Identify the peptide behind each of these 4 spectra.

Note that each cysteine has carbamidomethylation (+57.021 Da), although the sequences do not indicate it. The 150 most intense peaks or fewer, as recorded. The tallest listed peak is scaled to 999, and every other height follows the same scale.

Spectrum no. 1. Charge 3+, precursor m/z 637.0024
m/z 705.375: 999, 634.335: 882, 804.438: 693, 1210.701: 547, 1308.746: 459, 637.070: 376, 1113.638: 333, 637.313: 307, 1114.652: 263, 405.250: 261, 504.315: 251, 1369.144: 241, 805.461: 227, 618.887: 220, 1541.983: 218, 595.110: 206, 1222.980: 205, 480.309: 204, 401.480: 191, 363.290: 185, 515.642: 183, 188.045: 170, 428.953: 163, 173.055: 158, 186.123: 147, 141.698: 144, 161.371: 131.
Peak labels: y5 = 634.34, y6 +A = 705.38, y7 +V = 804.44, y10 +PIV = 1113.64, y11 +P = 1210.70, b2 +DG = 173.06, PPPI internal = 405.25, PPPIV internal = 504.32
Sequences that fit:
* DGADLEPPPIVVATINMR selected as M+1 | 90%
Monoisotopic mass: 1906.9822 Da | Measured neutral mass: 1907.985 Da (M+1 peak)

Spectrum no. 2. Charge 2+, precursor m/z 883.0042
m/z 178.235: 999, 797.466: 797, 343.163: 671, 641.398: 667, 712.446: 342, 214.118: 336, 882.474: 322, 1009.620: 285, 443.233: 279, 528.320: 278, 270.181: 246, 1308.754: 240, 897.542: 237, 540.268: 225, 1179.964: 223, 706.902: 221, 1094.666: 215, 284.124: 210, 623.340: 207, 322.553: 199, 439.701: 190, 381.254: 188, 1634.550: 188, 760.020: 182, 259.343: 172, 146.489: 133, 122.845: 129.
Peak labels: y5 = 443.23, y9 = 797.47, y11 +IV = 1009.62, y14 +AEV = 1308.75, b2 +NV = 214.12, b3 +E = 343.16, IVG internal = 270.18
Sequences that fit:
* NVEIAEVIVGAILGPGGR selected as M+1 | 90%
Monoisotopic mass: 1762.9941 Da | Measured neutral mass: 1763.994 Da (M+1 peak)

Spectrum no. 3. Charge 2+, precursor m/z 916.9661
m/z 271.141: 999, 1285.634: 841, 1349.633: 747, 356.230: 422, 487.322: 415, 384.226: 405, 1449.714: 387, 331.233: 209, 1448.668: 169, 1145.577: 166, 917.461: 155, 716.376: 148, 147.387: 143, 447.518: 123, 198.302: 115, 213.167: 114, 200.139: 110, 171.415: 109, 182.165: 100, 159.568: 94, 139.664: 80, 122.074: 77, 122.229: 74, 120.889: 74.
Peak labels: y3 +ALK = 331.23, y5 +GV = 487.32, y12 = 1145.58, y14 +GM(+15.99) = 1349.63, b3 +VGN = 271.14, b4 +I = 384.23, y14-CH4SO = 1285.63, a4 = 356.23
Sequences that fit:
* VGNIVGM(+15.99)TGDGVNDGVALK selected as M+1 | 90%
Monoisotopic mass: 1830.9146 Da | Measured neutral mass: 1831.918 Da (M+1 peak)

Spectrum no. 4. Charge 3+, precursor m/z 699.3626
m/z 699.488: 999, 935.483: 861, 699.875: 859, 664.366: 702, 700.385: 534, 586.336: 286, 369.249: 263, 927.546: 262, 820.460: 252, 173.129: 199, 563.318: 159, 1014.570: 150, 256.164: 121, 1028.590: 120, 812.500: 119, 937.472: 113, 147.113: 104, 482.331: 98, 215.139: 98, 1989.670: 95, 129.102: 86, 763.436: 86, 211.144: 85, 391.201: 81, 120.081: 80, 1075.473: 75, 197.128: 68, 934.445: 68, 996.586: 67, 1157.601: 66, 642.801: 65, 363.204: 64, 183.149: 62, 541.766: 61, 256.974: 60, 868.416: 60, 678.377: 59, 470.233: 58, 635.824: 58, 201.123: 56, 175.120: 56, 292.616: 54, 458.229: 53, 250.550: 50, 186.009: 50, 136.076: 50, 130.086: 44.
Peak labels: y1 +K = 147.11, y5 = 563.32, y6 +T = 664.37, y7 +V = 763.44, y8 +G = 820.46, y9 +N(+0.98) = 935.48, y10^2+ +M(+15.99) = 541.77, y12^2+ +DS = 642.80, b5 = 586.34, b7 +LI = 812.50, b8 +D = 927.55, b9 +S = 1014.57, y1-H2O = 129.10, y1-NH3 = 130.09, b4-NH3 = 470.23, VT-CO internal = 173.13, VT internal = 201.12, immonium F = 120.08, immonium Y = 136.08
Sequences that fit:
* KPFNVLIDSM(+15.99)N(+0.98)GVTGPYVK | 99%
Monoisotopic mass: 2095.0660 Da | Measured neutral mass: 2095.066 Da

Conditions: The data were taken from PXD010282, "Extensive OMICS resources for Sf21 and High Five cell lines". Organisms in this study: Spodoptera frugiperda and Trichoplusia ni. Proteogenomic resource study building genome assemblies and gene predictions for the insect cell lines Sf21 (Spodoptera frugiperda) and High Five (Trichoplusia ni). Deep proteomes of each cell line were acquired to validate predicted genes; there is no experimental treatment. Protease: trypsin. The peak lists were processed by MaxQuant, which moves fragments of known charge to their 1+ m/z.